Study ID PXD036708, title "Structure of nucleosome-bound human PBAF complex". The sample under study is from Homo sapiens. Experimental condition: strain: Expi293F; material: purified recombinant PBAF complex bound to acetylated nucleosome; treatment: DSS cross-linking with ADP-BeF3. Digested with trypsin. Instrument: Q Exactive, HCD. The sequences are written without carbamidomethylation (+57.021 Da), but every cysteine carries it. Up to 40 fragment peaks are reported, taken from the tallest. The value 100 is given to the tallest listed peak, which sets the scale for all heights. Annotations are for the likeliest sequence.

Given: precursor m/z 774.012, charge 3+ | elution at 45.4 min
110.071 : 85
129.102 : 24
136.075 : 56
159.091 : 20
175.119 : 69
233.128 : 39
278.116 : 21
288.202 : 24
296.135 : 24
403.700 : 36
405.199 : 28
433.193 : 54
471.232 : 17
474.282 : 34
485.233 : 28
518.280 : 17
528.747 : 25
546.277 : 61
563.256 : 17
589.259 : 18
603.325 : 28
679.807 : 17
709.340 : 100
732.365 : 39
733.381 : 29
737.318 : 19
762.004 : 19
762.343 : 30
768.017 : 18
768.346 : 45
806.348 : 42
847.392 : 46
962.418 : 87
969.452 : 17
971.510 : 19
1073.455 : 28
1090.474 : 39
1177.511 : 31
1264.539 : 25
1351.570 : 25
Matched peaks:
110.07: immonium H
136.08: immonium Y
159.09: immonium W
175.12: y1
288.20: y2
296.14: b3
403.70: b7^2+
405.20: a4
433.19: b4
474.28: y3
485.23: b8^2+
518.28: a5
528.75: b9^2+
546.28: b5
563.26: b10-H2O^2+
589.26: y9^2+
603.33: y4
679.81: b12^2+
709.34: b6
732.37: y5
737.32: b13^2+
806.35: y13^2+
847.39: y6
962.42: y7
969.45: b8
1073.46: b18^2+
1090.47: y8
1177.51: y9
1264.54: y10
1351.57: y11
Top hit: ASHHIYPYSSSQDDEEWLR
ID confidence: high, 99%
PTMs: none
Calculated mass: 2319.0192 Da
Intensity explained: 81%
Source protein: SWI/SNF complex subunit SMARCC1 (SMARCC1, Q92922)
Position in protein: 202-220
Species: Homo sapiens
Precursor neutral mass: 2319.014 Da
Residues whose order the peaks leave open: A1-H3